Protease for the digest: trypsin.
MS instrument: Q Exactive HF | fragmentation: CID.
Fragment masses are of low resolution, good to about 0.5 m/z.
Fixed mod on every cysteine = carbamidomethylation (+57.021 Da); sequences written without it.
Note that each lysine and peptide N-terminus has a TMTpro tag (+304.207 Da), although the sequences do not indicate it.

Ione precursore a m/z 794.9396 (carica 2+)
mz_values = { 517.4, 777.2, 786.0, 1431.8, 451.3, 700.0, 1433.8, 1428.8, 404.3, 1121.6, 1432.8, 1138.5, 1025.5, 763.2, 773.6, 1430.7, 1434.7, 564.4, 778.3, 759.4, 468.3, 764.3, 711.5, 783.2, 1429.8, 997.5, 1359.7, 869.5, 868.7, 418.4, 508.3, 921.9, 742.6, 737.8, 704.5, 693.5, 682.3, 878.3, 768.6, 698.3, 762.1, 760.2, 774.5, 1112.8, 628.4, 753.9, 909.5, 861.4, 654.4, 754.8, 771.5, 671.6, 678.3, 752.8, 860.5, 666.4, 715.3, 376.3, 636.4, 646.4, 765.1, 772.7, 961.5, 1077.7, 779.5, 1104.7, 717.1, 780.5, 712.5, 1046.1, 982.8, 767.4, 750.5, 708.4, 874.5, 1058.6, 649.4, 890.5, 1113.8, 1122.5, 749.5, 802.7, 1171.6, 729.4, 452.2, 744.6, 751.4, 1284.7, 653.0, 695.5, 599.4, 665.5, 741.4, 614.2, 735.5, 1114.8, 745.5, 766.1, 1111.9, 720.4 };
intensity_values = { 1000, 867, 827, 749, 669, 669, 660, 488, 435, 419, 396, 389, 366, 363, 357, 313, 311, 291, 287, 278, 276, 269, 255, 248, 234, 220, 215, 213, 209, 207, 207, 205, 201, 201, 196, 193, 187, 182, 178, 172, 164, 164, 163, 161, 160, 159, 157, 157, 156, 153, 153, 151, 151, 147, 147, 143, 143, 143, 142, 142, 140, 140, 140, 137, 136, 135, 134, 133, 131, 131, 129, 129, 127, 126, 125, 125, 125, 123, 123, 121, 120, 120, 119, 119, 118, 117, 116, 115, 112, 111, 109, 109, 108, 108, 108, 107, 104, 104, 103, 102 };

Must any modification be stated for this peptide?
No, none.

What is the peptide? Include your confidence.
YCSYFLK, 99%

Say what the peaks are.
y1 (451.3), y2 (564.4), y3 (711.5), y4 (874.5), y5 (961.5), y6 (1121.6), b1 (468.3), b2 (628.4), b3 (715.3), b4 (878.3), b5 (1025.5), b6 (1138.5), y3-H2O (693.5), p-H2O++ (786.0), y1 isotope (452.2), y3 isotope (712.5), y6 isotope (1122.5)

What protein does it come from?
CCR4-NOT transcription complex subunit 4 (CNOT4, O95628), residues 195 to 201.

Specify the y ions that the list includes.
y1, y2, y3, y4, y5 and y6.

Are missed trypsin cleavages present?
No, none.